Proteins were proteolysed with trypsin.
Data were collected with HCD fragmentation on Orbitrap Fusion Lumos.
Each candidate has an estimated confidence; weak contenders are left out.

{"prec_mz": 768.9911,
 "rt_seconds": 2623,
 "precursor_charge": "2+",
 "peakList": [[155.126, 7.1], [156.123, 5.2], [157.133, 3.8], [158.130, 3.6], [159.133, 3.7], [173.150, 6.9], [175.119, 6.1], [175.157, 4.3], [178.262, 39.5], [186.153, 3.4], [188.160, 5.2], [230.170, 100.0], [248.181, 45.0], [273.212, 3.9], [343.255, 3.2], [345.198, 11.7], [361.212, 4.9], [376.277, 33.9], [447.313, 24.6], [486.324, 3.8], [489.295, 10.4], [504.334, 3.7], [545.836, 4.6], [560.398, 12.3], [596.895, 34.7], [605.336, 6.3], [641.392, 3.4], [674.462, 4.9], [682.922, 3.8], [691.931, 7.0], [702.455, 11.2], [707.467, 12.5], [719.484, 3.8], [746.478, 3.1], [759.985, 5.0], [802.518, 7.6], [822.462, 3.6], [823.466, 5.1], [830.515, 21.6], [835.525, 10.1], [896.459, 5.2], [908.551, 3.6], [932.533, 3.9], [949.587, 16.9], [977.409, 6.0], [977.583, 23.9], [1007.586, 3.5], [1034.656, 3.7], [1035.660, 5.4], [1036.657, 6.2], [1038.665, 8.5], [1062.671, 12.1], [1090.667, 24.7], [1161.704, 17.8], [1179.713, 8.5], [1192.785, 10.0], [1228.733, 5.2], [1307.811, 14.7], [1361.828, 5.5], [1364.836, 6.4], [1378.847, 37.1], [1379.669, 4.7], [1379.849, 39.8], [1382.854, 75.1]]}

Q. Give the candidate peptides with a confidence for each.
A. (+229.16)-DK(+229.16)QFIAK(+229.16)
Assignment confidence: 99%
Other contenders: none

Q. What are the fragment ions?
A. 230.170 (cleaved tag) | 345.198 (b1) | 376.277 (y1) | 447.313 (y2) | 489.295 (b4^2+) | 545.836 (b5^2+) | 560.398 (y3) | 596.895 (y6^2+) | 674.462 (a2) | 702.455 (b2) | 707.467 (y4) | 746.478 (internal K(+229.16)QFI) | 759.985 (precursor-18^2+) | 802.518 (a3) | 830.515 (b3) | 835.525 (y5) | 949.587 (a4) | 977.583 (b4) | 1062.671 (a5) | 1090.667 (b5) | 1161.704 (b6) | 1192.785 (y6)